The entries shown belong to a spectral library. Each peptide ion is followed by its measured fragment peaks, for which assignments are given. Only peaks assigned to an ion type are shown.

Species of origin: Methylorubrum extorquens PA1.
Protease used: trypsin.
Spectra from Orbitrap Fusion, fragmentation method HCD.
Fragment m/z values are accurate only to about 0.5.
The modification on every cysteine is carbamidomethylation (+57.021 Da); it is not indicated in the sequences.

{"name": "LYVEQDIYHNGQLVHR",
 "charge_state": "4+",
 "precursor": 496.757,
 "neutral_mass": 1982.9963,
 "data": {"136.13": [100, "imm. Y"], "249.14": [71, "a2"], "676.57": [32, "y11++"], "562.55": [23, "y9++"], "619.10": [23, "y10++"], "480.67": [20, "y8++"], "175.19": [20, "y1"], "277.15": [19, "b2"], "312.17": [18, "y2"], "411.20": [18, "y3"], "960.55": [17, "y8"], "709.39": [17, "y6"], "787.41": [15, "b13++"], "524.35": [12, "y4"], "710.45": [8, "y6 isotope"]}}
Certainty: confident, 99%

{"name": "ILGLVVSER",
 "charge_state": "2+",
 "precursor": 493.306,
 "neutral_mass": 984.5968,
 "data": {"759.49": [100, "y7"], "199.12": [83, "a2"], "589.33": [42, "y5"], "284.18": [33, "b3"], "490.38": [33, "y4"], "760.54": [22, "y7 isotope"], "175.12": [22, "y1"], "227.20": [19, "b2"], "572.32": [18, "y5-NH3"], "872.62": [16, "y8"], "590.29": [15, "y5 isotope"], "369.26": [14, "a4"], "742.47": [13, "y7-NH3"], "577.38": [7, "b6-H2O"], "391.13": [6, "y3"], "873.61": [5, "y8 isotope"]}}
Certainty: confident, 99%

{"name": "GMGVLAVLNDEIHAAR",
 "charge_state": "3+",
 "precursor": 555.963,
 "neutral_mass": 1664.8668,
 "data": {"710.53": [100, "b14++ or y13++"], "317.17": [47, "y3"], "605.09": [30, "y11++"], "454.29": [25, "y4"], "246.12": [23, "y2 or b3"], "569.65": [22, "y10++"], "519.71": [17, "y9++"], "371.32": [16, "b8++"], "661.55": [16, "y12++"], "175.12": [15, "y1"], "925.52": [15, "y8"], "161.04": [14, "a2"], "189.18": [14, "b2"], "345.12": [12, "b4"]}}
Certainty: confident, 99%

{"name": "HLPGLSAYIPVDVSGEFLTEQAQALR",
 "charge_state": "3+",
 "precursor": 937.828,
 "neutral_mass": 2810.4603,
 "data": {"916.66": [100, "y8"], "952.59": [90, "b9"], "359.22": [85, "y3"], "932.11": [66, "precursor-H2O+++"], "815.35": [57, "y7"], "136.16": [56, "imm. Y"], "953.66": [54, "b9 isotope"], "839.52": [52, "b8"], "288.07": [50, "y2"], "917.76": [48, "y8 isotope"], "487.28": [45, "y4"], "558.54": [41, "y5"], "1176.80": [39, "y10"], "175.13": [39, "y1"], "251.23": [37, "b2"], "676.57": [36, "b7"], "589.00": [34, "y10++"], "658.34": [28, "b7-H2O"], "632.48": [23, "b12++"], "686.53": [23, "y6"], "1029.49": [20, "y9"]}}
Certainty: confident, 99%

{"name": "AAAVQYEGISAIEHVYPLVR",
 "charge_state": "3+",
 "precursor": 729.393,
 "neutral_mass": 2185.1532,
 "data": {"214.11": [100, "b3"], "647.51": [86, "y5"], "143.11": [69, "b2"], "883.52": [46, "y7"], "1012.64": [42, "y8"], "484.44": [41, "y4"], "313.15": [31, "b4"], "937.91": [30, "y16++"], "442.36": [25, "y7++"], "1283.73": [22, "y11"], "1284.80": [22, "y11 isotope"], "648.45": [22, "y5 isotope"], "1013.65": [21, "y8 isotope"], "884.71": [20, "y7 isotope"], "175.05": [19, "y1"], "746.62": [19, "y6"], "699.03": [17, "y12++"], "256.17": [13, "y2-H2O"], "1125.72": [12, "y9"], "136.16": [11, "imm. Y"], "790.47": [11, "b8"], "485.50": [9, "y4 isotope"], "441.26": [8, "b5"]}}
Certainty: confident, 99%